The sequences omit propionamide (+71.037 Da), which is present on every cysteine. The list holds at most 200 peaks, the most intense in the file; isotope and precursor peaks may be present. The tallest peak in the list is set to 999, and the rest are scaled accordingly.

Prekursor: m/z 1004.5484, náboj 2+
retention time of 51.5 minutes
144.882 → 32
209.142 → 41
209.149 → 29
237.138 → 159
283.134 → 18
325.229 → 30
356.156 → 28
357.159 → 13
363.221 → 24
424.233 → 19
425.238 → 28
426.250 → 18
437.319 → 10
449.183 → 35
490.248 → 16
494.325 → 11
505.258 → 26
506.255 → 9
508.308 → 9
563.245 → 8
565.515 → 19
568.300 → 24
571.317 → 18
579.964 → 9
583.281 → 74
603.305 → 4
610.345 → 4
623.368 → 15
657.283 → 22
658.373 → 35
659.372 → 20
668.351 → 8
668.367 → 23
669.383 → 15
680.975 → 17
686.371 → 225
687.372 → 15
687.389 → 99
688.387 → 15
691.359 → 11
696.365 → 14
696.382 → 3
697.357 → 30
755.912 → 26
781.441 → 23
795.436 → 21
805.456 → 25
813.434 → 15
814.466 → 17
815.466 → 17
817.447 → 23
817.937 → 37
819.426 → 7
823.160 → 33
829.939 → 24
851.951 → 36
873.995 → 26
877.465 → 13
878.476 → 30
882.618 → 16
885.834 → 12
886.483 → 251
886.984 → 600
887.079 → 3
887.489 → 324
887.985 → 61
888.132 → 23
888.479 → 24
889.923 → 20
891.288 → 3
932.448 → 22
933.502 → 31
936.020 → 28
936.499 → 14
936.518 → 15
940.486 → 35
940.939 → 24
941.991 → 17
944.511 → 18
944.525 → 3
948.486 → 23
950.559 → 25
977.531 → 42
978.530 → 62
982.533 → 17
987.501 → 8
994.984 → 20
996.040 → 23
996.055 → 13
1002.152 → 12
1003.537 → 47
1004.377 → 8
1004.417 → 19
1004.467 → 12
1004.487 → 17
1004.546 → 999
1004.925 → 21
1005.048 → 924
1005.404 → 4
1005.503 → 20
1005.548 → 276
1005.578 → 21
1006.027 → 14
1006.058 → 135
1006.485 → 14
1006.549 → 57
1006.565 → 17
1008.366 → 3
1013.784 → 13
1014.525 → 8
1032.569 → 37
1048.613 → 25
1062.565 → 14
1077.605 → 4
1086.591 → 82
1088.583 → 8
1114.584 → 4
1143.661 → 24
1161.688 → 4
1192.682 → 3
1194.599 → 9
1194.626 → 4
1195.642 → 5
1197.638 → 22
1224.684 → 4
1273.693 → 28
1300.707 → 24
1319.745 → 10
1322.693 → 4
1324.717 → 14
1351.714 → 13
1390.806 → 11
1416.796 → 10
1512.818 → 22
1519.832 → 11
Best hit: HVPGGGSVQIVYKPVDLS(fo)K
P(correct): 0.45
Alternatives: HVPGGGSVQIVYKPVDLSK(fo), probability 0.45
Protein: Microtubule-associated protein tau (MAPT, P10636) | Location: 616-634 | Organism: Homo sapiens | Neutral mass: 2007.082 Da
Peak labels, assuming the first:
1004.55  prec++
1005.05  prec++ M+1
1005.55  prec++ M+2
886.48  y17++
686.37  y6
237.14  b2
1006.06  prec++ M+3
977.53  y8
209.14  a2
356.16  PGGGS internal
425.24  PVDL internal
936.02  y18++
874.00  b17++
505.26  b6
1300.71  y11-NH3
996.04  prec-NH3++
668.37  y6-H2O
817.45  b16++
571.32  y5-H2O
814.47  y7
815.47  y7 M+1
490.25  y4
687.37  y6 M+1
936.52  y18++ M+1
877.47  y17-H2O++
357.16  PGGGS internal M+1
691.36  b8
1416.80  y12
1014.53  b11-NH3
819.43  b9
1194.63  b12

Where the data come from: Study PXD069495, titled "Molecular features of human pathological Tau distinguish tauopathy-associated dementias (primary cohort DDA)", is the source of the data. Sample: Homo sapiens. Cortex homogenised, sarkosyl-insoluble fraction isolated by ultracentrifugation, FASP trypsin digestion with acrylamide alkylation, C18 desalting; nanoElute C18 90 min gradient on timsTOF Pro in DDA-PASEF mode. Digestion was done with trypsin. Spectra were acquired on timsTOF Pro.